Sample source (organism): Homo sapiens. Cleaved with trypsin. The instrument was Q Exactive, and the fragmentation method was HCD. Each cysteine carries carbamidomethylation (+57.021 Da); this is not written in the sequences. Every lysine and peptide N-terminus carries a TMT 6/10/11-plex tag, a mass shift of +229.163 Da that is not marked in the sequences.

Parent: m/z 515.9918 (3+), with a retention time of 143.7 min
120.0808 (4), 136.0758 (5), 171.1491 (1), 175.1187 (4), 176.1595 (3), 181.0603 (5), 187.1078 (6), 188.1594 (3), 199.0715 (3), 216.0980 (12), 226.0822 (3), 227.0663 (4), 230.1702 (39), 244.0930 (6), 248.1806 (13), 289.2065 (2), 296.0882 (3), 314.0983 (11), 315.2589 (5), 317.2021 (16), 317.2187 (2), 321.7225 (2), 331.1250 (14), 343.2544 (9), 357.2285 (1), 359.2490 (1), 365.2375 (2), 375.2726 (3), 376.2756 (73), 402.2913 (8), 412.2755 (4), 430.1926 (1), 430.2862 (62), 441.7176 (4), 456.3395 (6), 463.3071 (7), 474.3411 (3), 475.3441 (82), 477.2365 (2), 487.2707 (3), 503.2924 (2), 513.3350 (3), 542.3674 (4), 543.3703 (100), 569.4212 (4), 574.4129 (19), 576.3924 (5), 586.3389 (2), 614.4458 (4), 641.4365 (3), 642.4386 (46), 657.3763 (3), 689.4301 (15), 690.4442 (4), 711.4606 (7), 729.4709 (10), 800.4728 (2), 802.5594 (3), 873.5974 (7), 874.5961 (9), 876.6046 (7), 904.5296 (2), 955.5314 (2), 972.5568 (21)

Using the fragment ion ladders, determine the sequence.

The 3+ precursor at m/z 515.9918 corresponds to a neutral mass of 1544.954 Da.

Beginning at water plus a proton (19.018), read the y ions from the C-terminus:
y1 376.2756: +357.2578 = K(+229.16)
y2 475.3441: +99.0685 = V
y3 574.4129: +99.0688 = V
y? 904.5296: +330.1167 = a gap, not read here
Mass difference, last y ion to MH+: 641.43 = a gap, not read here

For the b series, read from the N-terminus and start from a proton (1.007):
b1 317.2021: +316.1948 = S with the terminal +229.16
b2 430.2862: +113.0841 = L/I
b3 543.3703: +113.0841 = L/I
b4 642.4386: +99.0683 = V
b5 729.4709: +87.0323 = S
b7 972.5568: +243.0859 = a gap that may be D + Q, or E + N, or G + W (this step gives no order)
(MH+ - H2O) less the final b ion: 555.39 = a gap, not read here

That gives SLLVS{243.0859}VVK; these steps do not settle the rest. Read L as L or I.

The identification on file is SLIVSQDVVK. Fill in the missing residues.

243.0859: QD, 243.086 by calculation
Calculated mass 1544.954 Da; observed 1544.954 Da.

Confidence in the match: confident
Marked peaks:
| m/z | ion |
|---|---|
| 376.2756 | y1 |
| 475.3441 | y2 |
| 574.4129 | y3 |
| 904.5296 | y6 |
| 317.2021 | b1 |
| 430.2862 | b2 |
| 543.3703 | b3 |
| 642.4386 | b4 |
| 729.4709 | b5 |
| 972.5568 | b7 |
| 359.2490 | y1-NH3 |
| 800.4728 | y5-NH3 |
| 412.2755 | b2-H2O |
| 711.4606 | b5-H2O |
| 955.5314 | b7-NH3 |
| 289.2065 | a1 |
| 402.2913 | a2 |
| 614.4458 | a4 |
| 187.1078 | internal VS |
| 216.0980 | internal SQ |
| 244.0930 | internal QD |
| 331.1250 | internal SQD |
| 430.1926 | internal VSQD |
| 230.1702 | tag ion |